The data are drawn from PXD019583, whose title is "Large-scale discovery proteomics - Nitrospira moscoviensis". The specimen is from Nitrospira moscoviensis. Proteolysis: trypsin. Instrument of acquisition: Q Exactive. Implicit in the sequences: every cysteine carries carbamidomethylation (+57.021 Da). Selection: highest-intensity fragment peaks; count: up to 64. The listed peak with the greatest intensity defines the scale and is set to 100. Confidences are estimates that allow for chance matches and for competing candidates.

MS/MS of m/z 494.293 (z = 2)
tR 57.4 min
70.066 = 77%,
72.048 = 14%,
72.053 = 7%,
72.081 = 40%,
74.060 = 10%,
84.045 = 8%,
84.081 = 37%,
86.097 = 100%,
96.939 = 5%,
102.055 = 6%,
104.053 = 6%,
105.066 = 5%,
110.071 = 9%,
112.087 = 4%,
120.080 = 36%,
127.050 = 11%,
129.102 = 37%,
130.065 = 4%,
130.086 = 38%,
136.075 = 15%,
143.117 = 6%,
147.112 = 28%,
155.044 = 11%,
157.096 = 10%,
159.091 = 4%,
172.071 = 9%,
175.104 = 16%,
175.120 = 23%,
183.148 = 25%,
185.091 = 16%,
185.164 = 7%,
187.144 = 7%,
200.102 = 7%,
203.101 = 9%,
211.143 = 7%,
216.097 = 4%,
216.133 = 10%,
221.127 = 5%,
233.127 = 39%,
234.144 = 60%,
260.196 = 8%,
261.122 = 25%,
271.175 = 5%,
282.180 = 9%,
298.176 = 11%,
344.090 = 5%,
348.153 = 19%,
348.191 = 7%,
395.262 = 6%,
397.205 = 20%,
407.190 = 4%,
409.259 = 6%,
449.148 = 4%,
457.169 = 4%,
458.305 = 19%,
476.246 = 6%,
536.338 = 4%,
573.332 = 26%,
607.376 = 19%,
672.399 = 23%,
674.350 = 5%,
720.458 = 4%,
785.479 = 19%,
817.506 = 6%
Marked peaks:
| m/z | ion |
|---|---|
| 175.120 | y1 |
| 458.305 | y4 |
| 573.332 | y5 |
| 672.399 | y6 |
| 785.479 | y7 |
| 203.101 | b2 |
| 271.175 | y2-NH3 |
| 185.091 | b2-H2O |
| 298.176 | b3-H2O |
| 74.060 | a1 |
| 175.104 | a2 |
| 72.081 | immonium V |
| 86.097 | immonium L/I |
| 112.087 | immonium R-NH3 |
Proposed sequence: TTLVDAVLR
ID confidence: 99%
PTMs: none
Elemental formula: C43H78N12O14
Calculated monoisotopic mass: 986.5760 Da
Share of listed intensity explained: 31%
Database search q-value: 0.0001
Neutral mass: 986.571 Da